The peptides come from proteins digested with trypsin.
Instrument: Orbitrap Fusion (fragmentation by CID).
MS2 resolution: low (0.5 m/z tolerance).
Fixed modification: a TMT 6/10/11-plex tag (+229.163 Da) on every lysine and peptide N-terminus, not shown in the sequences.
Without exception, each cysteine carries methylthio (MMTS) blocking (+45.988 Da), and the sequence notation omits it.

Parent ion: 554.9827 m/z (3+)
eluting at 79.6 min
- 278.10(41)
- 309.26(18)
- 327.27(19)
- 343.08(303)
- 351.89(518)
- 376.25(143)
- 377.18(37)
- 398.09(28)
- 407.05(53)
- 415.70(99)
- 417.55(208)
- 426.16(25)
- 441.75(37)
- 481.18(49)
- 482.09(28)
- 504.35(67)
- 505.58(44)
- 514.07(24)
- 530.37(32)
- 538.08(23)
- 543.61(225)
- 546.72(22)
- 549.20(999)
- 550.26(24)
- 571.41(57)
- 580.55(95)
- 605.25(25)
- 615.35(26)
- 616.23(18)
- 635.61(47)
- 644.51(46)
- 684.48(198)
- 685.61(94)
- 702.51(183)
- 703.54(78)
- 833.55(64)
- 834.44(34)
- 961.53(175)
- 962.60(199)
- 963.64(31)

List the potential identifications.
LIDLCQPTQK - 0.99

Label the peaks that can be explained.
b4^2 or b1: 343.08
y4^2: 351.89
y1: 376.25
y1 13C: 377.18
y5^2: 415.70
b5^2: 417.55
y2: 504.35
y7^2: 546.72
precursor-H2O^3: 549.20
b3: 571.41
b8^2: 580.55
b9^2: 644.51
b4: 684.48
b4 13C: 685.61
y4: 702.51
y4 13C: 703.54
b5: 833.55
b5 13C: 834.44
b6: 961.53

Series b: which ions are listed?
b3, b4, b5, b6, b8 and b9.

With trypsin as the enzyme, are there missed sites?
No missed cleavages.